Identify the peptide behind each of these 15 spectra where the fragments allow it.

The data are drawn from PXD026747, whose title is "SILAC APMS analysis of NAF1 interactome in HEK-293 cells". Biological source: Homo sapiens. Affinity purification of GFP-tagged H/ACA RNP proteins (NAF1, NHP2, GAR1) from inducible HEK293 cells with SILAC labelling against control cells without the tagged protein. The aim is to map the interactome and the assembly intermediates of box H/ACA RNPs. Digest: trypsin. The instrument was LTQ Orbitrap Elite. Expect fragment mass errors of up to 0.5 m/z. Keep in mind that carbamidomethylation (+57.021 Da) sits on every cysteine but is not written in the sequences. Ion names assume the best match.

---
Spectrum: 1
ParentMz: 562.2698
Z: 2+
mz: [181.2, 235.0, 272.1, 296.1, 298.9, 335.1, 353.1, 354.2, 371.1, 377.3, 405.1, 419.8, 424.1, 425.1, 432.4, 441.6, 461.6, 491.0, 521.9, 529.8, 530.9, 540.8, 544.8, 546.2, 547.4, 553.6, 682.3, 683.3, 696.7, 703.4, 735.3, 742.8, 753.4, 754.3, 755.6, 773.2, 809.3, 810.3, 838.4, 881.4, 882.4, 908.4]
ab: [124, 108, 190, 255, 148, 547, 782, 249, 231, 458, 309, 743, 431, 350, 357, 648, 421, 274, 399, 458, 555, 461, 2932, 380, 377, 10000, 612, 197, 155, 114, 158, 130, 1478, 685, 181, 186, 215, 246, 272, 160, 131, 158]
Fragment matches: 296.1: y2; 353.1: b3-H2O; 371.1: b3; 377.3: y6++; 424.1: b4-H2O; 553.6: prec-H2O++; 753.4: y6; 754.3: y6 isotope; 810.3: b7-H2O
Assignment: ELQAEQEDR[Label:13C(6)]
Probability correct: 99%
Lower-ranked matches: none

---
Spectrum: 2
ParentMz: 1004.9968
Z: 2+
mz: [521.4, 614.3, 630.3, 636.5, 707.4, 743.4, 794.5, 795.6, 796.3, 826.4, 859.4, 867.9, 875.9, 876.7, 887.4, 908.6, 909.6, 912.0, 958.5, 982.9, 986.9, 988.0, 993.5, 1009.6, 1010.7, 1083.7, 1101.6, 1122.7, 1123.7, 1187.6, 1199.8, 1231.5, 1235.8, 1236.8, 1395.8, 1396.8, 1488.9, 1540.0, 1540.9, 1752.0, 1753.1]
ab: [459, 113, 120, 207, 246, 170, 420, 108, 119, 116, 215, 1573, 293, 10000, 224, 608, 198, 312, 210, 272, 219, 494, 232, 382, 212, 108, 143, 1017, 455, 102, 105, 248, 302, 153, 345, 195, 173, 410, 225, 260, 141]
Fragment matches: 521.4: y4; 636.5: y5; 707.4: y6; 794.5: y7; 795.6: y7 isotope; 859.4: a8; 867.9: y16-H2O++ or y16-NH3++; 876.7: y16++; 887.4: b8; 908.6: y8; 909.6: y8 isotope; 912.0: y17++; 1009.6: y9; 1010.7: y9 isotope; 1101.6: b10; 1122.7: y10; 1123.7: y10 isotope; 1235.8: y11; 1236.8: y11 isotope; 1395.8: y12; 1396.8: y12 isotope; 1540.0: y14; 1540.9: y14 isotope; 1752.0: y16; 1753.1: y16 isotope
Assignment: WAPDGSCILTNSADNILR[Label:13C(6)]
Probability correct: 99%
Lower-ranked matches: none

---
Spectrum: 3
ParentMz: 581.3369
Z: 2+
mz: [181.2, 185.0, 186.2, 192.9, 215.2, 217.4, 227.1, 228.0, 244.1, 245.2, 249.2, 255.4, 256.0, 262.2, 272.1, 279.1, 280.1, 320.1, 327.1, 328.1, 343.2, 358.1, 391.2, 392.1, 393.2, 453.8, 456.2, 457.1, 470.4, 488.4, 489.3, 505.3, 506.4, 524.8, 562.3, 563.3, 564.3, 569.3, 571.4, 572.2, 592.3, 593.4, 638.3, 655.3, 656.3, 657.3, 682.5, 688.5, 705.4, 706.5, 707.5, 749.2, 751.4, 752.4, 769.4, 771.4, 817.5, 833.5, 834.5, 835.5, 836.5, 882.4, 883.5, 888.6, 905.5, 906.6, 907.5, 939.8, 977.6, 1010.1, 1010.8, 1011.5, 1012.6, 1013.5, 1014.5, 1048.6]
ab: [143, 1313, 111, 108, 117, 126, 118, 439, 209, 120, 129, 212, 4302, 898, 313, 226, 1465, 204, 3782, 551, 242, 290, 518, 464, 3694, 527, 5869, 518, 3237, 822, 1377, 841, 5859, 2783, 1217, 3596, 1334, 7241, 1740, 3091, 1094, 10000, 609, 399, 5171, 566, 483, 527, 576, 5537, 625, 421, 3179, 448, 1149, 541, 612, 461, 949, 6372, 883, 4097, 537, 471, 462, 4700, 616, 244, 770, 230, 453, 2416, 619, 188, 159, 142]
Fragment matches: 185.0: a2; 262.2: y2-NH3; 279.1: y2; 524.8: y9++; 572.2: prec-H2O++; 592.3: y5; 817.5: y7-NH3; 834.5: y7; 1011.5: b9; 1012.6: b9 isotope
Assignment: LVDLEEALQK[Label:2H(4)]
Probability correct: 35%
Lower-ranked matches: none

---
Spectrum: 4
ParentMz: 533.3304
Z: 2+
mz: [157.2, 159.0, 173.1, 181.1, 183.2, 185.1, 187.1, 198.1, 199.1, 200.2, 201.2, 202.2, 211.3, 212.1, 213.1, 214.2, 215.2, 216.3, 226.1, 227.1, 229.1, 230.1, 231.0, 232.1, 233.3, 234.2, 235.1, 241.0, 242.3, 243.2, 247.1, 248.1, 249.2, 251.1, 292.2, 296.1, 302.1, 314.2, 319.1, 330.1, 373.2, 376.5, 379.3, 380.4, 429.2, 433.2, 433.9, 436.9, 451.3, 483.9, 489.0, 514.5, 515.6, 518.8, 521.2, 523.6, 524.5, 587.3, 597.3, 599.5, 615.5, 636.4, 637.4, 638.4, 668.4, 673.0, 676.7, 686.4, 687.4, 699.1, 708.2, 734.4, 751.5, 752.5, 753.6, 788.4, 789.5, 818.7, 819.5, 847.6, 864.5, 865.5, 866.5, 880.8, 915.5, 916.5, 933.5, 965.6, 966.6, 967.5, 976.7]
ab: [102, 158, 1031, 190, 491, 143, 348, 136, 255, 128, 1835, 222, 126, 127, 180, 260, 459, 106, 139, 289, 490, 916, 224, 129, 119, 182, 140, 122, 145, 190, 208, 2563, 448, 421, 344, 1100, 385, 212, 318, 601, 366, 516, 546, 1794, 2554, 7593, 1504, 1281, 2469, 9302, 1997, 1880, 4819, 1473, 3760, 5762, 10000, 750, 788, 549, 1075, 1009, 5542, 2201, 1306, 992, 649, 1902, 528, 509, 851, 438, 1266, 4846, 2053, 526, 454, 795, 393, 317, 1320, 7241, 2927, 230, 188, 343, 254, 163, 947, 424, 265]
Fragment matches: 173.1: a2; 183.2: b2-H2O; 201.2: b2; 230.1: y2-H2O; 248.1: y2; 296.1: b3-H2O; 314.2: b3; 380.4: y3; 429.2: b4; 433.2: y7++; 451.3: y4; 483.9: y8++; 524.5: prec-H2O++; 597.3: b5-H2O; 637.4: y5; 638.4: y5 isotope; 668.4: b6-H2O; 686.4: b6; 687.4: b6 isotope; 734.4: y6-H2O; 752.5: y6; 753.6: y6 isotope; 847.6: y7-H2O; 865.5: y7; 866.5: y7 isotope; 915.5: b8; 966.6: y8; 967.5: y8 isotope
Assignment: VTLDWAK[Label:2H(4)]PK[Label:2H(4)]
Probability correct: 99%
Lower-ranked matches: none

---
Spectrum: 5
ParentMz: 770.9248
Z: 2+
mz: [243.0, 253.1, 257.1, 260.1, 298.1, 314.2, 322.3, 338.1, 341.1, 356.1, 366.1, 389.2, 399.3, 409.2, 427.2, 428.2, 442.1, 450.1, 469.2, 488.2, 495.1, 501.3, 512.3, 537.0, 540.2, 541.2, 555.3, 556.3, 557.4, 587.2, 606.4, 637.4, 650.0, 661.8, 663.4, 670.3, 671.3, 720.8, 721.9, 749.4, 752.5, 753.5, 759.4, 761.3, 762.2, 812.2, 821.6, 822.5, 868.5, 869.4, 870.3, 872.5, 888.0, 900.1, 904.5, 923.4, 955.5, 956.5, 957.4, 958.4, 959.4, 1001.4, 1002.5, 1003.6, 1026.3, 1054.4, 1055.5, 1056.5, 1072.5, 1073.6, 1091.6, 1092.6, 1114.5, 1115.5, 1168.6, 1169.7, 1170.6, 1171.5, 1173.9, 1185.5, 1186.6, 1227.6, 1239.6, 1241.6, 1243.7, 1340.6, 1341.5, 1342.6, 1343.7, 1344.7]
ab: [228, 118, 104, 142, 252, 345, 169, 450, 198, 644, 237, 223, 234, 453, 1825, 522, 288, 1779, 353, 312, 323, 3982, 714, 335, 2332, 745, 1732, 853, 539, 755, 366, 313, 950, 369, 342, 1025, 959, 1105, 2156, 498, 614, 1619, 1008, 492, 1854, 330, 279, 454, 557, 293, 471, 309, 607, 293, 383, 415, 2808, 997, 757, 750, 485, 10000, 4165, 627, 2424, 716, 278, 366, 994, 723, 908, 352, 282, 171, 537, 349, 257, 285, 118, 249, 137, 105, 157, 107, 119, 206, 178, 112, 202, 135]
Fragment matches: 243.0: b2; 356.1: b3; 450.1: y4; 469.2: b4; 501.3: y10++; 512.3: a5; 540.2: b5; 541.2: b5 isotope; 637.4: b6; 650.0: y13++; 904.5: y9; 1001.4: y10; 1002.5: y10 isotope; 1054.4: y11-H2O; 1072.5: y11; 1091.6: b11; 1092.6: b11 isotope; 1168.6: y12-NH3; 1169.7: y12-NH3 isotope; 1171.5: b12-NH3; 1185.5: y12; 1186.6: y12 isotope; 1227.6: b13-H2O; 1343.7: b14-NH3; 1344.7: b14-NH3 isotope
Assignment: IEILAPPNGSVPGDR[Label:13C(6)]
Probability correct: 90%
Lower-ranked matches: none

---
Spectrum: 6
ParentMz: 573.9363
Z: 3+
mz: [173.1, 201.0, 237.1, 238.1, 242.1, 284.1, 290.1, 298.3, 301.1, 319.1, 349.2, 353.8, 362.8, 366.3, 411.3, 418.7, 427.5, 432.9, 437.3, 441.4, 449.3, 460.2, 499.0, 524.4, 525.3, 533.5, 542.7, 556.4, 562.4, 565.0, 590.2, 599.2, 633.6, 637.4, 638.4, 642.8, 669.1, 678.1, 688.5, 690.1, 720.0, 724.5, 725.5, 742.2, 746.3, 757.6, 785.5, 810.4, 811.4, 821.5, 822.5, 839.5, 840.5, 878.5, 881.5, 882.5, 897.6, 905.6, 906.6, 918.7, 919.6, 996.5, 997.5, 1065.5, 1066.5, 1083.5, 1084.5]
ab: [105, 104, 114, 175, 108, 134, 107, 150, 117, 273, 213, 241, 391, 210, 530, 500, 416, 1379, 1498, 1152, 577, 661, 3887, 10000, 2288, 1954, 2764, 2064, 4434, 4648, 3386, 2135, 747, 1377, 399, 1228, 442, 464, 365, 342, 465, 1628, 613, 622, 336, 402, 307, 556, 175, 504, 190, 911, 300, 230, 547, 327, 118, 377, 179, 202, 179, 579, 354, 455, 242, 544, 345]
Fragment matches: 353.8: y7-H2O++; 362.8: y7++; 366.3: y3; 411.3: y8-H2O++; 437.3: y4; 441.4: b7++; 499.0: b8++; 524.4: y5; 525.3: y5 isotope; 533.5: b9-H2O++; 542.7: b9++; 590.2: b10-H2O++ or b10-NH3++; 599.2: b10++; 637.4: y6; 638.4: y6 isotope; 678.1: b12++; 724.5: y7; 725.5: y7 isotope; 785.5: b14++; 810.4: b6; 811.4: b6 isotope; 821.5: y8-H2O; 822.5: y8-H2O isotope; 839.5: y8; 840.5: y8 isotope; 881.5: b7; 882.5: b7 isotope; 996.5: b8; 997.5: b8 isotope; 1065.5: b9-H2O; 1083.5: b9; 1084.5: b9 isotope
Assignment: TYHMYNADSISAQSK[Label:2H(4)]
Probability correct: 99%
Lower-ranked matches: none

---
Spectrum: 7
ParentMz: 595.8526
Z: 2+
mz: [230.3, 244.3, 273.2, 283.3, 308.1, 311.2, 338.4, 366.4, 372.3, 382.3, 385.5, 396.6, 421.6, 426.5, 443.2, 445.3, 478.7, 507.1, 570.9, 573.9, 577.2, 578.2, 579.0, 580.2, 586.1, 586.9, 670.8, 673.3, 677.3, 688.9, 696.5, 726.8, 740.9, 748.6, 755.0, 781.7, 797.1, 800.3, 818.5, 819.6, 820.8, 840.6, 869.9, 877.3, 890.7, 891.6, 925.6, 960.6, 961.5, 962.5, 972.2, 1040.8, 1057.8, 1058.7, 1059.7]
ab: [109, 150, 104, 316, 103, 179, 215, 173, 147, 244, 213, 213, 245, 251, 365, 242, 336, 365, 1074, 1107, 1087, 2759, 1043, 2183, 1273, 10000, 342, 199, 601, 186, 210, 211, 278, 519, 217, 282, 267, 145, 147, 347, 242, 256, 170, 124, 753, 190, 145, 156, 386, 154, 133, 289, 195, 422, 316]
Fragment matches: 283.3: b3-H2O; 426.5: b5-NH3; 586.9: prec-H2O++; 748.6: y8; 819.6: y9; 840.6: b10; 890.7: y10; 891.6: y10 isotope; 961.5: y11; 962.5: y11 isotope; 1058.7: y12; 1059.7: y12 isotope
Assignment: K[Label:2H(4)]PAAAAAPGTAEK[Label:2H(4)]
Probability correct: 99%
Lower-ranked matches: none

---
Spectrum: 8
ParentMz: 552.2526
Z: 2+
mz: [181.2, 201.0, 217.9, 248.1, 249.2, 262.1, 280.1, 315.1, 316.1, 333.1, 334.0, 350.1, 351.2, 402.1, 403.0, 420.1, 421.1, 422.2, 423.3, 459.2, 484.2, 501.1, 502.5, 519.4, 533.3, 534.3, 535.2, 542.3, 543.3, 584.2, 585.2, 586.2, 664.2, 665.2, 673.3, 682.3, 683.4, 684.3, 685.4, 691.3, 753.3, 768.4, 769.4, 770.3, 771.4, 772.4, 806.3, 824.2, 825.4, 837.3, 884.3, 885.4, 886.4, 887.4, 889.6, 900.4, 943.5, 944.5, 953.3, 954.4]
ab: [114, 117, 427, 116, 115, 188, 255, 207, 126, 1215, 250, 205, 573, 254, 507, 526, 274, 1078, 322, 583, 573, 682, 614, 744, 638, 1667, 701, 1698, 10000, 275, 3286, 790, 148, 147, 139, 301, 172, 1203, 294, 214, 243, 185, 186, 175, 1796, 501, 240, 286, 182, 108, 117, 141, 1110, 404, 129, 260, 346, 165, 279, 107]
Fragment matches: 217.9: b2; 280.1: y2; 315.1: b3-H2O; 333.1: b3; 351.2: y3; 402.1: b4-H2O; 420.1: b4; 422.2: y4; 423.3: y4 isotope; 501.1: b5-H2O; 543.3: prec-H2O++; 585.2: y5; 586.2: y5 isotope; 682.3: b6; 683.4: b6 isotope; 684.3: y6; 685.4: y6 isotope; 771.4: y7; 772.4: y7 isotope; 806.3: b8-H2O; 824.2: b8; 825.4: b8 isotope; 886.4: y8; 887.4: y8 isotope; 943.5: y9; 944.5: y9 isotope; 953.3: b9; 954.4: b9 isotope
Assignment: CGDSVYAAEK[Label:2H(4)]
Probability correct: 99%
Lower-ranked matches: none

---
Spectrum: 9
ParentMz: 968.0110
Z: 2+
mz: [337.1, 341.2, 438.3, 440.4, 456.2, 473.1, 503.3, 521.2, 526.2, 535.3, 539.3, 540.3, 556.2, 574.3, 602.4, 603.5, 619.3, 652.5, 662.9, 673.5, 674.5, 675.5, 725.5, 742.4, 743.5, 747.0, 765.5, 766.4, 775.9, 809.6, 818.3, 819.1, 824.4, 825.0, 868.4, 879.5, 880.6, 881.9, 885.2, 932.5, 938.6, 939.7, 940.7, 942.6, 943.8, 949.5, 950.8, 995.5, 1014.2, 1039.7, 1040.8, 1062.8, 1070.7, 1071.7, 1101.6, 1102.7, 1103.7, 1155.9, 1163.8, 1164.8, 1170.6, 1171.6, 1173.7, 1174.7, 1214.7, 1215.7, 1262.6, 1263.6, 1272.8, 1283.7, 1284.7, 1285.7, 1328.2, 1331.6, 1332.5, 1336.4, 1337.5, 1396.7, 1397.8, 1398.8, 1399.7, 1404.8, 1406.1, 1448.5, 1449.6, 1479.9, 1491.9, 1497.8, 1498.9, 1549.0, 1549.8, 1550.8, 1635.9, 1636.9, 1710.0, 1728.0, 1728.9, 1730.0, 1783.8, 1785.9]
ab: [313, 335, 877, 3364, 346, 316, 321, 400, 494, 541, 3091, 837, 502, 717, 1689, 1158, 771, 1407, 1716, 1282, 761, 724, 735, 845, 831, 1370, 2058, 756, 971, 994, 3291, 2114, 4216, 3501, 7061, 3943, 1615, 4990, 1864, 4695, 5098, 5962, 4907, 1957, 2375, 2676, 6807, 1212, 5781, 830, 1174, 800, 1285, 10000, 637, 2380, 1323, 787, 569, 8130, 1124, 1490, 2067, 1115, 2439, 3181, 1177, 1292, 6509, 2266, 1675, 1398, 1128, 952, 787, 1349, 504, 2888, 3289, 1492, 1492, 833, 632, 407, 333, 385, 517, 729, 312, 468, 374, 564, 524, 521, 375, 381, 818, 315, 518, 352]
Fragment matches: 337.1: y3; 438.3: y4; 503.3: a6; 521.2: y5-H2O; 539.3: y5; 540.3: y5 isotope; 652.5: y6; 673.5: b7-H2O; 765.5: y7; 766.4: y7 isotope; 809.6: y16-H2O++; 818.3: y16++; 868.4: y17++; 1102.7: y10; 1103.7: y10 isotope; 1155.9: y11-H2O; 1170.6: b12; 1173.7: y11; 1174.7: y11 isotope; 1283.7: b13; 1284.7: b13 isotope; 1396.7: b14; 1404.8: y13; 1479.9: b15-H2O; 1491.9: y14; 1497.8: b15; 1498.9: b15 isotope; 1549.0: y15; 1549.8: y15 isotope; 1635.9: y16; 1636.9: y16 isotope; 1710.0: b17-H2O; 1728.0: b17
Assignment: TVVSGSCAAHSLLITTEGK[Label:2H(4)]
Probability correct: 99%
Lower-ranked matches: none

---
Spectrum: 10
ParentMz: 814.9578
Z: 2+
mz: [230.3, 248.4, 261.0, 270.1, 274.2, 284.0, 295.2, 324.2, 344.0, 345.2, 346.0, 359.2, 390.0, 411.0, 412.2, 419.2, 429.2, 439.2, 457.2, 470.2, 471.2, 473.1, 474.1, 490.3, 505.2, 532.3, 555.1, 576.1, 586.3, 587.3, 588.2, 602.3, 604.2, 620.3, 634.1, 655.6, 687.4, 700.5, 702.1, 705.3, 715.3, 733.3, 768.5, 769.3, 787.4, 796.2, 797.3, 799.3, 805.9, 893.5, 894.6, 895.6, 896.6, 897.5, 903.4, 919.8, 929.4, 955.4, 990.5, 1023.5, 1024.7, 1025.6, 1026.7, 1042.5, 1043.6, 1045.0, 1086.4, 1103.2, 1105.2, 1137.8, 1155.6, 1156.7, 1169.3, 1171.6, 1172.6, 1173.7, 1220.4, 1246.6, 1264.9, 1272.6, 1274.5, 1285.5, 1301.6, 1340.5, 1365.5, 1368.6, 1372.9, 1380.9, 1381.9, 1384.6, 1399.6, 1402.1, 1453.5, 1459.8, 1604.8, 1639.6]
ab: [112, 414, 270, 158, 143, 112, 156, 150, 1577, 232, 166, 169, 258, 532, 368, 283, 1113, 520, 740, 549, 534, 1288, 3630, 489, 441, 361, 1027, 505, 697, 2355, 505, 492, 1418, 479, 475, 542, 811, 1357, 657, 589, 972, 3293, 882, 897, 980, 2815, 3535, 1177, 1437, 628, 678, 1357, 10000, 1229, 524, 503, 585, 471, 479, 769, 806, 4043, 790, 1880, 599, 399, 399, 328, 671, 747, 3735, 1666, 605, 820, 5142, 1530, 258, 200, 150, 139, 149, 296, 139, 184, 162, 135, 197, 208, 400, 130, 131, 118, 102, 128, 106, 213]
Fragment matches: 344.0: b3; 429.2: a4; 439.2: b4-H2O; 474.1: y4; 586.3: b5-H2O; 587.3: y5; 588.2: y5 isotope; 604.2: b5; 700.5: y6 or y12++; 705.3: a6; 715.3: b6-H2O; 733.3: b6; 799.3: y7; 805.9: prec-H2O++; 896.6: y8; 897.5: y8 isotope; 929.4: b8; 1025.6: y9; 1026.7: y9 isotope; 1042.5: b9; 1043.6: b9 isotope; 1155.6: b10; 1156.7: b10 isotope; 1172.6: y10; 1173.7: y10 isotope
Assignment: LDDIFEPVLIPEPK[Label:2H(4)]
Probability correct: 99%
Lower-ranked matches: none

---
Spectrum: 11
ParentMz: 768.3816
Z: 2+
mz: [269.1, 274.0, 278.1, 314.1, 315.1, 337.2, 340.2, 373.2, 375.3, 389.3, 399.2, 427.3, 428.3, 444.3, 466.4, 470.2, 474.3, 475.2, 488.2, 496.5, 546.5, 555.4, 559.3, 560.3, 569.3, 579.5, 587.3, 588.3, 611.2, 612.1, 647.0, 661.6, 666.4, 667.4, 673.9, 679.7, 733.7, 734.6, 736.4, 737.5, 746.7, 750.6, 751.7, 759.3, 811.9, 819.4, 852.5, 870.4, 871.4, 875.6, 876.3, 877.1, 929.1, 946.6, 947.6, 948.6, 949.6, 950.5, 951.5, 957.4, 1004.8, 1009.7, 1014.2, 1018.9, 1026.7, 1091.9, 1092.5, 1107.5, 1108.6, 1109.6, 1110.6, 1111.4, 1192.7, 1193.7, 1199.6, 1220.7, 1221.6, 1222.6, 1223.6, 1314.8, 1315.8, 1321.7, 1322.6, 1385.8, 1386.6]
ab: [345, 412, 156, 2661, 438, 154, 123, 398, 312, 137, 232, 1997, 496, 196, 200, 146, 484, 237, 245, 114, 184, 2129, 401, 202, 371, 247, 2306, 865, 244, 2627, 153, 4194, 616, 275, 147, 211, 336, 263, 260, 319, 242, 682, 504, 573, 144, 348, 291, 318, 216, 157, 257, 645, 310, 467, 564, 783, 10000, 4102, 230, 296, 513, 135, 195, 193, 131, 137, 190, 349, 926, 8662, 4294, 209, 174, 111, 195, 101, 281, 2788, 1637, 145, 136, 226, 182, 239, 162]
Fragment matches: 314.1: b3; 337.2: y3; 399.2: a4; 427.3: b4; 428.3: b4 isotope; 555.4: y10++; 559.3: a5; 569.3: b5-H2O; 587.3: b5; 588.3: b5 isotope; 612.1: y11++; 661.6: y12++; 737.5: y7; 870.4: b8; 871.4: b8 isotope; 949.6: y9; 950.5: y9 isotope; 957.4: b9; 1109.6: y10; 1110.6: y10 isotope; 1199.6: b11; 1222.6: y11; 1223.6: y11 isotope; 1321.7: y12; 1322.6: y12 isotope
Assignment: DVVICPDASLEDAK[Label:2H(4)]
Probability correct: 99%
Lower-ranked matches: none

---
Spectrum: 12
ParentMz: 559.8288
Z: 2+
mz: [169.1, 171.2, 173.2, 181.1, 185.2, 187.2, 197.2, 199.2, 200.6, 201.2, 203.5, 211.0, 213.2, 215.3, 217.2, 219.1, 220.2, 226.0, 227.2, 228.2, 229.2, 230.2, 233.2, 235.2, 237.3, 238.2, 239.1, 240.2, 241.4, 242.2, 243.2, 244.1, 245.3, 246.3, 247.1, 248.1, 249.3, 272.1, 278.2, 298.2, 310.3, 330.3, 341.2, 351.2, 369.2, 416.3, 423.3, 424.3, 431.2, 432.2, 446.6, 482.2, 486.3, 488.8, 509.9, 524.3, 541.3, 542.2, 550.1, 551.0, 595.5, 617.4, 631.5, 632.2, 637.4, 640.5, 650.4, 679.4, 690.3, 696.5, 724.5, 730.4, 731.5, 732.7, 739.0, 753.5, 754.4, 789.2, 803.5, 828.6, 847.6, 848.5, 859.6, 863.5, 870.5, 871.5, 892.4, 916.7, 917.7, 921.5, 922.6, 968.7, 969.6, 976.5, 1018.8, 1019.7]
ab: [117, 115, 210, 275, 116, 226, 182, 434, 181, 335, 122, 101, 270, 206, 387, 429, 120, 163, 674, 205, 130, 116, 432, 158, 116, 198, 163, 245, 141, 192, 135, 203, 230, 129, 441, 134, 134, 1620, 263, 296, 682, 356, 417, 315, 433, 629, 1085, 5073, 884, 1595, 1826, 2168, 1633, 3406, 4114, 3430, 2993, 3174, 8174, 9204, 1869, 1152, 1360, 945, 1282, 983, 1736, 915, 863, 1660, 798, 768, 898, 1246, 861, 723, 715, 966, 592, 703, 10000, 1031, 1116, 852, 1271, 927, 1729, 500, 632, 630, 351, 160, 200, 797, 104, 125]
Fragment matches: 181.1: y1; 244.1: a3; 272.1: b3; 310.3: y2; 341.2: a4; 351.2: b4-H2O; 369.2: b4; 423.3: y3; 424.3: y7++; 482.2: b5; 488.8: y8++; 524.3: y4; 551.0: prec-H2O++; 595.5: b6; 637.4: y5; 696.5: b7; 847.6: y7; 848.5: y7 isotope; 976.5: y8
Assignment: AAEPLLTLER[Label:13C(6)]
Probability correct: 99%
Lower-ranked matches: none

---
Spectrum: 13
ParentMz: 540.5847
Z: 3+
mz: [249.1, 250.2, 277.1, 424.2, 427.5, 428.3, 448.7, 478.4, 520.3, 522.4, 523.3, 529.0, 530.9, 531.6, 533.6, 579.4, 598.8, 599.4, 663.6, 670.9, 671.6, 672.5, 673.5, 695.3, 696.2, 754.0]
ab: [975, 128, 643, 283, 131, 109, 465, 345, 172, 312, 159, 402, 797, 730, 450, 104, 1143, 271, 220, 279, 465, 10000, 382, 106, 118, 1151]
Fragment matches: 249.1: a2; 277.1: b2; 424.2: b3; 448.7: y10+++; 598.8: y9++; 672.5: y10++; 754.0: y11++
Assignment: LYFLQCETCHSR[Label:13C(6)]
Probability correct: 85%
Lower-ranked matches: none

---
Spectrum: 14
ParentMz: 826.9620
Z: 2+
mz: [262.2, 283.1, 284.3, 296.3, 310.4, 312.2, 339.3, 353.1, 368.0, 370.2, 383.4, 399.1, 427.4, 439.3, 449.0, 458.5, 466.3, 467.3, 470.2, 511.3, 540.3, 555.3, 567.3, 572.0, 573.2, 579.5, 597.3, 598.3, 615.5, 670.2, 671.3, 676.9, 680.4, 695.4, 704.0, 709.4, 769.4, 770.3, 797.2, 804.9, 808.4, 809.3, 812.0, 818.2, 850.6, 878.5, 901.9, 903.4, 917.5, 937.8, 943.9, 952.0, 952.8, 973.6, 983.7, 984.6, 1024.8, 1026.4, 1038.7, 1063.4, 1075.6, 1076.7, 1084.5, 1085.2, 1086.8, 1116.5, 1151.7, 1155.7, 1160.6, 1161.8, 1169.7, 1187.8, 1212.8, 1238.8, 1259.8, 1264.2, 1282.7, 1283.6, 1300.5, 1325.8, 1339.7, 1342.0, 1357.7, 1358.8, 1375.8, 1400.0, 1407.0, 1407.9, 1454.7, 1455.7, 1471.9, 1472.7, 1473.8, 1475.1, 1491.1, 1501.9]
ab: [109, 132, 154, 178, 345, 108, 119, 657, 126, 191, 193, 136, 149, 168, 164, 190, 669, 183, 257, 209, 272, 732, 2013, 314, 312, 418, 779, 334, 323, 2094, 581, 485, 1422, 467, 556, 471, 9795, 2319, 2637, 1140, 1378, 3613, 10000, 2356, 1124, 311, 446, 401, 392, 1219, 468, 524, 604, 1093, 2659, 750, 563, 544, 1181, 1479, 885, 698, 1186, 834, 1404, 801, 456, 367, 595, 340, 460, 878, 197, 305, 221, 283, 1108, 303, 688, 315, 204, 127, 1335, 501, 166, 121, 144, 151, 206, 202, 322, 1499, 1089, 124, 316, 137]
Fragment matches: 296.3: y2; 310.4: b3-H2O; 353.1: y3; 466.3: y4; 467.3: y4 isotope; 567.3: y5; 597.3: b6-H2O; 598.3: b6-H2O isotope; 615.5: b6; 680.4: y6; 769.4: y15++; 818.2: prec-H2O++; 850.6: y8; 937.8: y9; 973.6: b10; 1038.7: y10; 1086.8: b11; 1151.7: y11; 1169.7: b12-H2O; 1187.8: b12; 1238.8: y12; 1282.7: b13-H2O; 1283.6: b13-H2O isotope; 1325.8: y13; 1339.7: b14-H2O; 1357.7: b14; 1358.8: b14 isotope; 1454.7: b15-H2O; 1455.7: b15-H2O isotope; 1472.7: b15; 1473.8: b15 isotope
Assignment: DLVSSLTSGLLTIGDR[Label:13C(6)]
Probability correct: 99%
Lower-ranked matches: none

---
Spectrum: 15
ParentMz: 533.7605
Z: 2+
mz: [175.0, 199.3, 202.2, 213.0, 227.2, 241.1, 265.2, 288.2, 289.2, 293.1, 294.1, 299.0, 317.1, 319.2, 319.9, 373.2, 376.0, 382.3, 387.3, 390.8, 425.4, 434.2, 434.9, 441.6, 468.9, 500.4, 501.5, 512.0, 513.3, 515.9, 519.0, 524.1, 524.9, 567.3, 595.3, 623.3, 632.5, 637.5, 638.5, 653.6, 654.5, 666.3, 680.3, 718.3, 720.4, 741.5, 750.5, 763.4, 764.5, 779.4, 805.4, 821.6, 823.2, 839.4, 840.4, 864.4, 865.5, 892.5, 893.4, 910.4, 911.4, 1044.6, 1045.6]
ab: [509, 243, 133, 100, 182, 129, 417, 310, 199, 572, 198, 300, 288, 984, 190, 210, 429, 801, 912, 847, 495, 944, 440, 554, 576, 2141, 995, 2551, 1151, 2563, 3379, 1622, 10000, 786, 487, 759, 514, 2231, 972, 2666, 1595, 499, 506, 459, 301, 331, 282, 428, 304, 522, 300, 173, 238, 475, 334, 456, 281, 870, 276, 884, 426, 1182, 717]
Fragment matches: no ion series assigned
Assignment: unassigned